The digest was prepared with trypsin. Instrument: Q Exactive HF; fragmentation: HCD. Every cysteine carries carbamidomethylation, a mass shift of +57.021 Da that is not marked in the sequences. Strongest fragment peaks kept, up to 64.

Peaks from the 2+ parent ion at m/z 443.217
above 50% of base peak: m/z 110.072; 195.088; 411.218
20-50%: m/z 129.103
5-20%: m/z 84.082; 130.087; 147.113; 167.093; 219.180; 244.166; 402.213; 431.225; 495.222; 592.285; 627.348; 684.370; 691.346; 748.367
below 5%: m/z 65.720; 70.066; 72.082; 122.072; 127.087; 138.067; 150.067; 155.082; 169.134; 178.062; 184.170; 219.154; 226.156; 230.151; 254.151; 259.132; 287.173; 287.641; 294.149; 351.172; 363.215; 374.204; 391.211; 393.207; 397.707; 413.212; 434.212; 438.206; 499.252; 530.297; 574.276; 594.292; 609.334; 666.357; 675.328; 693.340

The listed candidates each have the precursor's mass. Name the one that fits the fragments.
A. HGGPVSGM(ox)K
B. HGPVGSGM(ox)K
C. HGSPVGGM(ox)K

It's B: HGPVGSGM(ox)K. b and y ions that find a matching peak: 8 for A, 11 for B and 7 for C.

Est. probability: 99%
Identified fragments: 70.066 -> imm. P, 72.082 -> imm. V, 84.082 -> imm. K-NH3, 110.072 -> imm. H, 127.087 -> internal GP-CO, 129.103 -> y1-H2O, 130.087 -> y1-NH3, 147.113 -> y1, 155.082 -> internal GP, 167.093 -> a2, 195.088 -> b2, 230.151 -> y2-CH4SO, 254.151 -> internal GPV, 259.132 -> b6-H2O^2+, 287.173 -> y3-CH4SO, 287.641 -> b7-H2O^2+, 294.149 -> y2, 351.172 -> y3, 363.215 -> a4, 374.204 -> y4-CH4SO, 391.211 -> b4, 411.218 -> parent-CH4SO^2+, 431.225 -> y5-CH4SO, 434.212 -> parent-H2O^2+, 438.206 -> y4, 495.222 -> y5, 530.297 -> y6-CH4SO, 574.276 -> b7-H2O, 592.285 -> b7, 594.292 -> y6, 627.348 -> y7-CH4SO, 684.370 -> y8-CH4SO, 691.346 -> y7, 748.367 -> y8